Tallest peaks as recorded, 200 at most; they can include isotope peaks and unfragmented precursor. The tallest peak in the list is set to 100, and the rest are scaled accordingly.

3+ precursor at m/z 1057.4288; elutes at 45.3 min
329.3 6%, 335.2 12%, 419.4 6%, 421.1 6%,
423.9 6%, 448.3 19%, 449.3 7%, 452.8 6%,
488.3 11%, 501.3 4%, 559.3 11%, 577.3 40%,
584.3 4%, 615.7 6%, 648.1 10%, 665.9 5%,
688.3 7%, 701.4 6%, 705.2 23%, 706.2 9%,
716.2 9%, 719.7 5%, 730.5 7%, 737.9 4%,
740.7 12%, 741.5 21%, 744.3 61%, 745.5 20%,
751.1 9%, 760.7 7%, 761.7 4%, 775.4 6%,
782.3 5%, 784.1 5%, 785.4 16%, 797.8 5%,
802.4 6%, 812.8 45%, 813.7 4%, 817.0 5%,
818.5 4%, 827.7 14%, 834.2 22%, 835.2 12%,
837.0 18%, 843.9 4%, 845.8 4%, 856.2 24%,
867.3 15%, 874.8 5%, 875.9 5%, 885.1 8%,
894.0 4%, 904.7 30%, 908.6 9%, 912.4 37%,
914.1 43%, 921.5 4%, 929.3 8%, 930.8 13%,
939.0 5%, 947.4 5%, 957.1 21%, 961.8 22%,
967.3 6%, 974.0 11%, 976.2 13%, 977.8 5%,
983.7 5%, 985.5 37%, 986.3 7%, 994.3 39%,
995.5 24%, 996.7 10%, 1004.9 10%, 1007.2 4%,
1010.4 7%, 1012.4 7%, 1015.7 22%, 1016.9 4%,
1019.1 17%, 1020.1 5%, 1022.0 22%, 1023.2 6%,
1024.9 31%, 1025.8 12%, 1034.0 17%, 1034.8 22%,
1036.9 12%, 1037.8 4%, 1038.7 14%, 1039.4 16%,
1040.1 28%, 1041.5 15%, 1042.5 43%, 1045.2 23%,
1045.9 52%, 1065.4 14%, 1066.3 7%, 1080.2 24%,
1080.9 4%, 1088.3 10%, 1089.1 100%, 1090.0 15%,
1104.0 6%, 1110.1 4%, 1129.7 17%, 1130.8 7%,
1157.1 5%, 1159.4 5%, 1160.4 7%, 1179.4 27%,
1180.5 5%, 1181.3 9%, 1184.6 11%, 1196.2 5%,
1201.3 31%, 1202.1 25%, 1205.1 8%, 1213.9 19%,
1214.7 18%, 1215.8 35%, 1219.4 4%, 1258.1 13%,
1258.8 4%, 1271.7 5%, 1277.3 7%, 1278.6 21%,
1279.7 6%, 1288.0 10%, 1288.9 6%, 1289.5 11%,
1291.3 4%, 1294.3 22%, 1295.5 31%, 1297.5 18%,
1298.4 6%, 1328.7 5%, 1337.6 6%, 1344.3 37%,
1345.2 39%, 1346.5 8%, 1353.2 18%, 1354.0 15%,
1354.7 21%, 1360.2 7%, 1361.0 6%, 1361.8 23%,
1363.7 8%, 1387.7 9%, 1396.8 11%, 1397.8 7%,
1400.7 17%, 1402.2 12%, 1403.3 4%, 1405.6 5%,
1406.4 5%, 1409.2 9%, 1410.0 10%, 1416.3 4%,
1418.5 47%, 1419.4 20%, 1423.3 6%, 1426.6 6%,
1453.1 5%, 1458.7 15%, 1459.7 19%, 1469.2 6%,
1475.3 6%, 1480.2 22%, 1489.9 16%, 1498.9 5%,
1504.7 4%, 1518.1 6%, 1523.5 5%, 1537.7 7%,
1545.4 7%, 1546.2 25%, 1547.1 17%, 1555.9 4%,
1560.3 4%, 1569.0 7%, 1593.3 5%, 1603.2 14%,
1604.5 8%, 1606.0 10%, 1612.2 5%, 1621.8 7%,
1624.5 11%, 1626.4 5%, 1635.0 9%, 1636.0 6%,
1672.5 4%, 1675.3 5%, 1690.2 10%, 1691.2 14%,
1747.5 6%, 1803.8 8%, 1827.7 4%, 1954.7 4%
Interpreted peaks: 577.3 y4, 705.2 y5, 706.2 y5 iso1, 740.7 y12++, 744.3 b5, 812.8 y14++, 834.2 y6, 835.2 y6 iso1, 837.0 b16-H2O++, 845.8 b16++, 856.2 y15++, 912.4 b7, 957.1 y18++, 985.5 y19++, 994.3 y7, 995.5 y7 iso1, 1041.5 b8, 1065.4 y8 or y20++, 1089.1 b21++, 1129.7 y21++, 1179.4 y9, 1180.5 y9 iso1, 1201.3 b9, 1202.1 b9 iso1, 1213.9 y23++, 1278.6 y24++, 1297.5 b24++, 1418.5 b26++, 1459.7 b13, 1624.5 y14
Possible sequences: {"(tmt)-AGPC(cam)EPAEC(cam)GSGGSGSGEDNAC(cam)EQELC(cam)R": "99%"}
PTMs: a TMT 6/10/11-plex tag on the N-terminus, carbamidomethylation on C4, carbamidomethylation on C9, carbamidomethylation on C22 and carbamidomethylation on C27
Molecular formula: C118[13C]4H193N38[15N]O52S4
Monoisotopic mass: 3169.2644 Da
Mass error: +0.0 ppm
Intensity explained: 31%
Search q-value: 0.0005
Protein: Agrin (Agrn, A2ASQ1)
Protein positions: 556-583
Protein's organism: Mus musculus

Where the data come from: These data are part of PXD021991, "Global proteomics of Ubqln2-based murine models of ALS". Species listed for the study: Homo sapiens and Mus musculus. Conditions of this sample: material: hippocampus; tmt channels: Ubqln2 knockout and wild type littermates mixed; method: TMT10-plex SPS-MS3, Orbitrap Fusion; fraction: 4. The proteins were cleaved with trypsin. Fragmentation | CID. Fragment tolerance: 0.5 m/z.